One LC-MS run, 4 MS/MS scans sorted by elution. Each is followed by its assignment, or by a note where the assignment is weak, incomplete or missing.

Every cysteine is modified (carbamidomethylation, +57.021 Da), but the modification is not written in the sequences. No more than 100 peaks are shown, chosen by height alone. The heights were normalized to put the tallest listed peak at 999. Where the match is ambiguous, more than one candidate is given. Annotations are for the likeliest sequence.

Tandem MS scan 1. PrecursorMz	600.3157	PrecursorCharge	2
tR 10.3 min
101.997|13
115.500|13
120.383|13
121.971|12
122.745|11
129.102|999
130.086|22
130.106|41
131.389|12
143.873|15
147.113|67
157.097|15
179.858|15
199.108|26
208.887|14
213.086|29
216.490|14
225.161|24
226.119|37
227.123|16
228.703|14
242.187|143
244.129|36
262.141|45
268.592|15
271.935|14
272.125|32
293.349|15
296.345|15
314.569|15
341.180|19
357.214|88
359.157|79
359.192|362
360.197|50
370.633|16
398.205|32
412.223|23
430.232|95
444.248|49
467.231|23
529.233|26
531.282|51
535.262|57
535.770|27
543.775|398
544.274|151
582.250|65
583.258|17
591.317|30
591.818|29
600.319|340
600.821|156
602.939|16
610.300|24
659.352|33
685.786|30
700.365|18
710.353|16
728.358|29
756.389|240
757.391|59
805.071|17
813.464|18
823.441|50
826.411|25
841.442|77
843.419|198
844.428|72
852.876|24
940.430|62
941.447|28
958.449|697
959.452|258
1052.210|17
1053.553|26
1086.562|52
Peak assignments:
  129.102 y1-H2O+
  130.086 y1-NH3+
  130.106 y1-H2O+ iso1
  147.113 y1+
  213.086 PD internal
  225.161 b2-NH3+
  226.119 PQ internal
  242.187 b2+
  244.129 y2-H2O+
  262.141 y2+
  341.180 y3-H2O+
  357.214 b3+
  359.192 y3+
  360.197 y3+ iso1
  398.205 PQTA internal
  412.223 y4-H2O+
  430.232 y4+
  444.248 b4+
  531.282 y5+
  535.262 y10-NH3++
  543.775 y10++
  544.274 y10++ iso1
  591.317 parent-H2O++
  591.818 parent-H2O++ iso1
  600.319 parent++
  600.821 parent++ iso1
  756.389 y7+
  757.391 y7+ iso1
  823.441 b8-H2O+
  841.442 b8+
  843.419 y8+
  844.428 y8+ iso1
  940.430 y9-H2O+
  958.449 y9+
  959.452 y9+ iso1
Best candidate: LKDSPQTAPDK
Estimated confidence: confident, 99%
Could also be: none in contention

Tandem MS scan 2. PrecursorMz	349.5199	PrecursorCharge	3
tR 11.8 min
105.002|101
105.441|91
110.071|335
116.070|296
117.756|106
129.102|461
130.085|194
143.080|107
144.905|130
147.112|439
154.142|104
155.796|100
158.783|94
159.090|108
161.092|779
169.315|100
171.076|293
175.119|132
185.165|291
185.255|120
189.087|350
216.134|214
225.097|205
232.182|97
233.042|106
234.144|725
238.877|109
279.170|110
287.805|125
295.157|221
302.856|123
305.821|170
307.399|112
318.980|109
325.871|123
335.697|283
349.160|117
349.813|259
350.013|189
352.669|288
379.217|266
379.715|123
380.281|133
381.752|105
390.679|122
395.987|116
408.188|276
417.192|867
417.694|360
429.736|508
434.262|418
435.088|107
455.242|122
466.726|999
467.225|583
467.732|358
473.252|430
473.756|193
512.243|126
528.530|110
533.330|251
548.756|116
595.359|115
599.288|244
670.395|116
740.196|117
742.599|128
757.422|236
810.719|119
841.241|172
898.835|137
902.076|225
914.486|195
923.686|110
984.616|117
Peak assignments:
  110.071 Imm-H
  129.102 y1-H2O+
  130.085 y1-NH3+
  147.112 y1+
  161.092 a2+
  171.076 b2-H2O+
  189.087 b2+
  216.134 y2-H2O+
  234.144 y2+
  335.697 y6++
  379.217 y7++
  379.715 y7++ iso1
  429.736 y8++
  434.262 y4+
  473.252 y9++
  473.756 y9++ iso1
  533.330 y5+
  670.395 y6+
  757.422 y7+
Best candidate: TSTSHVSISK
Estimated confidence: confident, 98%
Could also be: none in contention

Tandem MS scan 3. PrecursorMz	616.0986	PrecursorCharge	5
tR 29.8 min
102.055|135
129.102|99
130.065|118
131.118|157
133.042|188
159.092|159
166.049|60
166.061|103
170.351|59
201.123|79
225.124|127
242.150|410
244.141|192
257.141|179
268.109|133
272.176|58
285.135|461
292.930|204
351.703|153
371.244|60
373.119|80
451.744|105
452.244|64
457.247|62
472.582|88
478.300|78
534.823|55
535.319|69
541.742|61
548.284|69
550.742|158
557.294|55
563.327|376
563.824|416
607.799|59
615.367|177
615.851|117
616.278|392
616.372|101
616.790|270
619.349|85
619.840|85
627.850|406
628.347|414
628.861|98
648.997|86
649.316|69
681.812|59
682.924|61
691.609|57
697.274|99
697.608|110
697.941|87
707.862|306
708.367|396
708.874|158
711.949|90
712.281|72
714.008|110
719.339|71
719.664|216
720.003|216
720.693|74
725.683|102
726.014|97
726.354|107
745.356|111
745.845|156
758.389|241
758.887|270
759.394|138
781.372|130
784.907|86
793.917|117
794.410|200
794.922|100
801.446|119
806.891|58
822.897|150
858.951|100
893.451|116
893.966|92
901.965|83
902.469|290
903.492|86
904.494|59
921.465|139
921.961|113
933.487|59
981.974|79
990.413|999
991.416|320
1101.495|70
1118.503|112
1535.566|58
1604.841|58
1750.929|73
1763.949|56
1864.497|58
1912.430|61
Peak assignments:
  102.055 Imm-E
  129.102 b2++
  159.092 Imm-W
  244.141 b6+++
  272.176 y2+
  371.244 y6++
  451.744 b8++
  452.244 b8++ iso1
  472.582 y12+++
  478.300 y8++
  535.319 y9++
  548.284 b10-H2O++
  557.294 b10++
  563.824 y10++
  619.349 y11-H2O++
  619.840 y11-NH3++
  628.347 y11++
  708.367 y12++
  708.874 y12++ iso1
  725.683 y19+++
  726.014 y19+++ iso1
  726.354 y19+++ iso2
  745.356 b13++
  758.887 y13++
  759.394 y13++ iso1
  794.410 y14++
  801.446 b7+
  893.451 y16-H2O++
  902.469 b8+
Best candidate: KKGETWATPNCSEATCEGNN(deam)VISLRPR
Estimated confidence: unlikely, 35%
Could also be: KKGETWATPNCSEATCEGNNVISLRPR with an M+1 precursor [unlikely, 20%]; KKGETWATPN(deam)CSEATCEGNNVISLRPR [unlikely, 15%]; KKGETWATPNCSEATCEGN(deam)NVISLRPR [unlikely, 15%]

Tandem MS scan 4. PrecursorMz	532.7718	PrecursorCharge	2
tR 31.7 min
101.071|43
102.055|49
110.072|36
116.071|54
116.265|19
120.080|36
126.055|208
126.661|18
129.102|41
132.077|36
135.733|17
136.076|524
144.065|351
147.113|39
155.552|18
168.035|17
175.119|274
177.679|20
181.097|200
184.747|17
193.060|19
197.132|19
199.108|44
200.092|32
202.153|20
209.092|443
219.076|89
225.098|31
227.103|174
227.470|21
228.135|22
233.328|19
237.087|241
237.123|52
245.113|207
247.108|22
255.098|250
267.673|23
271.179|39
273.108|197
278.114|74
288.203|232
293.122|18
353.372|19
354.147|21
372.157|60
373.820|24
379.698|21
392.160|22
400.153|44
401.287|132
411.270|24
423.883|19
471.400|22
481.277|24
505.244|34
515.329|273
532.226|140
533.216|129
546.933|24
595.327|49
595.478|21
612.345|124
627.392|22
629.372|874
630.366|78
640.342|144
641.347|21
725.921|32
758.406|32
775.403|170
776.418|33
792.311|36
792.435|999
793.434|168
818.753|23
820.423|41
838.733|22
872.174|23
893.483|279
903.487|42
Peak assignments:
  102.055 Imm-E
  136.076 Imm-Y
  144.065 a1+
  175.119 y1+
  228.135 NI internal
  245.113 a2+
  255.098 b2-H2O+
  271.179 y2-NH3+
  273.108 b2+
  278.114 YN internal
  288.203 y2+
  401.287 y3+
  515.329 y4+
  612.345 y5-NH3+
  629.372 y5+
  775.403 y6-NH3+
  792.435 y6+
  793.434 y6+ iso1
  893.483 y7+
Best candidate: (ac)-ETYNNIIR
Estimated confidence: confident, 99%
Could also be: none in contention

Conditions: The sample analysed here came from Homo sapiens. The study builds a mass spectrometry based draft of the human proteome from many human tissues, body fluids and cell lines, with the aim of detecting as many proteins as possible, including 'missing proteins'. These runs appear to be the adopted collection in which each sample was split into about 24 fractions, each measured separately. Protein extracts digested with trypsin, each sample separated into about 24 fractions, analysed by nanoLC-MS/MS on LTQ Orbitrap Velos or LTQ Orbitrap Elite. The protease here was trypsin. MS/MS fragmentation: HCD.